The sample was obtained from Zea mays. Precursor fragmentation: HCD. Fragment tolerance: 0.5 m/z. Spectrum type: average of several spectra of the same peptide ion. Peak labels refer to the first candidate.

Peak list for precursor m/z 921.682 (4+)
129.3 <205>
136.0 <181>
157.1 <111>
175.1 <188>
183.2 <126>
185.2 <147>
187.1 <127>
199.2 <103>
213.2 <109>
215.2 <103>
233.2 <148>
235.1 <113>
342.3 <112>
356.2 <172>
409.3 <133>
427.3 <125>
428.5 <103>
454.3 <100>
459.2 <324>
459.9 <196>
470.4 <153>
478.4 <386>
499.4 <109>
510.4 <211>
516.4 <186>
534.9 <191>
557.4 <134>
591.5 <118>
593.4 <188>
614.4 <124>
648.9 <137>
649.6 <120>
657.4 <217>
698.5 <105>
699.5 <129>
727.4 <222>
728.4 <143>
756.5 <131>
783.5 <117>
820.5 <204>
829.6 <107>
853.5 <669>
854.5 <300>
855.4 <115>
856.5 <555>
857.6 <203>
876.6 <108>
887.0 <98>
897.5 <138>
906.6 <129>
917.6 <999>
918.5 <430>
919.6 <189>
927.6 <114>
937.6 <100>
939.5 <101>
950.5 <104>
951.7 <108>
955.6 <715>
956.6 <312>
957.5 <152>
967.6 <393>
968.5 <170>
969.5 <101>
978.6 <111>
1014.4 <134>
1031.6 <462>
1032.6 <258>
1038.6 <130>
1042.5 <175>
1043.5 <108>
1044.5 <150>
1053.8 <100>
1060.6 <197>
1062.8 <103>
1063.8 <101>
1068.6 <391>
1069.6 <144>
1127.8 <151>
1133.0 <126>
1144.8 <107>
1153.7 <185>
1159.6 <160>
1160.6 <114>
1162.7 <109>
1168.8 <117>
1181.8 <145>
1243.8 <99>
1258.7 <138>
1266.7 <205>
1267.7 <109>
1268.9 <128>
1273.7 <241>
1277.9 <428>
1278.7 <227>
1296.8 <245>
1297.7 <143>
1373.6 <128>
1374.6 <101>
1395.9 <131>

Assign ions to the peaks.
  175.1 y1 +R
  409.3 y3 +SF
  510.4 y4 +T
  657.4 y5 +M(+15.99)
  820.5 y6 +Y
  917.6 y7 +P
  459.2 y7(2+)
  1031.6 y8 +N
  516.4 y8(2+)
  356.2 b3 +AFH
  470.4 b4 +N
  557.4 b5 +S
  614.4 b6 +G
  727.4 b7 +I
  856.5 b8 +E
  955.6 b9 +V
  478.4 b9(2+)
  1068.6 b10 +I
  534.9 b10(2+)
  591.5 b11(2+) +L
  1296.8 b12 +D
  648.9 b12(2+)
  1395.9 b13 +V
  698.5 b13(2+)
  1062.8 b19(2+)
  1162.7 b21(2+) +EA
  1277.9 b23(2+) +DD
  1053.8 b19-H2O(2+)
  927.6 a9
  136.0 imm(Y)
  857.6 b8 isotope
  918.5 y7 isotope
  956.6 b9 isotope
  1032.6 y8 isotope
  1069.6 b10 isotope
  1297.7 b12 isotope

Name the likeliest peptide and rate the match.
AFHNSGIEVILDVVYNHTNEADDVNPYM(+15.99)TSFR
Match confidence: 99%
Also possible: none close

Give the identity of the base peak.
The signal at m/z 917.6 corresponds to y7, namely the last 7 residues (PYMTSFR), charge 1+.

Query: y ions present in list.
y1, y3, y4, y5, y6, y7 and y8.